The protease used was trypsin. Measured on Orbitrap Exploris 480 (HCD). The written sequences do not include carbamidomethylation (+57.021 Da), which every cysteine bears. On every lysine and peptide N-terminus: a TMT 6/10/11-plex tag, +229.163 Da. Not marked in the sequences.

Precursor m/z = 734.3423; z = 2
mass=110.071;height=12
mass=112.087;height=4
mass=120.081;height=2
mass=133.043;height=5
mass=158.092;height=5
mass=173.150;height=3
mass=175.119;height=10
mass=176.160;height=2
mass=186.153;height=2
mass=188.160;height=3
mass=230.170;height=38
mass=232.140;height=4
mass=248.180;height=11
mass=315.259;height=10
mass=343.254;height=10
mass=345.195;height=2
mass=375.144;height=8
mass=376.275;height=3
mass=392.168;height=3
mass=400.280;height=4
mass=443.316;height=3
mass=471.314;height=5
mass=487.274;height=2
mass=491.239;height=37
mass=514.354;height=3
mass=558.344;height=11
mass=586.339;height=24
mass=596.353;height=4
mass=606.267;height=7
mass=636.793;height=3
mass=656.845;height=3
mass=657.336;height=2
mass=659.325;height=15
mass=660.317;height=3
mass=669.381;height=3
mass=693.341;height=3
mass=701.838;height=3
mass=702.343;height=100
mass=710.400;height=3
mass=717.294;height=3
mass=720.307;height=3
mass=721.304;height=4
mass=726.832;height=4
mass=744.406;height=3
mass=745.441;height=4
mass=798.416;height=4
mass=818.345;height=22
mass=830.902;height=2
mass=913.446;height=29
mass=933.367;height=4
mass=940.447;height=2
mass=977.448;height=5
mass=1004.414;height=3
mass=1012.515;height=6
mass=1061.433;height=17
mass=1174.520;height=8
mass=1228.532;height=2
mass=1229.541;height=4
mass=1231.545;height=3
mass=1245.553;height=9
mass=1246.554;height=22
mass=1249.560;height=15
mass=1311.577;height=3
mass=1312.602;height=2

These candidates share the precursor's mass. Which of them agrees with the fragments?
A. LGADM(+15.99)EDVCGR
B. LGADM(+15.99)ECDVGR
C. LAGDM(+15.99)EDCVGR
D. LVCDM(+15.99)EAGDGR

Candidate A. Totals of matched b and y ions: 10 for A, 7 for B, 8 for C and 3 for D.

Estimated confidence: 99%
Annotated peaks: 175.119 (y1 +R) | 232.140 (y2 +G) | 392.168 (y3 +C) | 491.239 (y4 +V) | 606.267 (y5 +D) | 343.254 (b1 +L) | 400.280 (b2 +G) | 471.314 (b3 +A) | 586.339 (b4 +D) | 977.448 (b7 +M(+15.99)ED) | 158.092 (y1-17) | 375.144 (y3-17) | 717.294 (y6-18) | 818.345 (y7-64) | 933.367 (y8-64) | 1004.414 (y9-64) | 1061.433 (y10-64) | 669.381 (b5-64) | 798.416 (b6-64) | 913.446 (b7-64) | 1012.515 (b8-64) | 315.259 (a1) | 443.316 (a3) | 558.344 (a4) | 702.343 (parent-64^2+) | 112.087 (Imm-R-17) | 133.043 (Imm-C(cam)) | 230.170 (intact tag)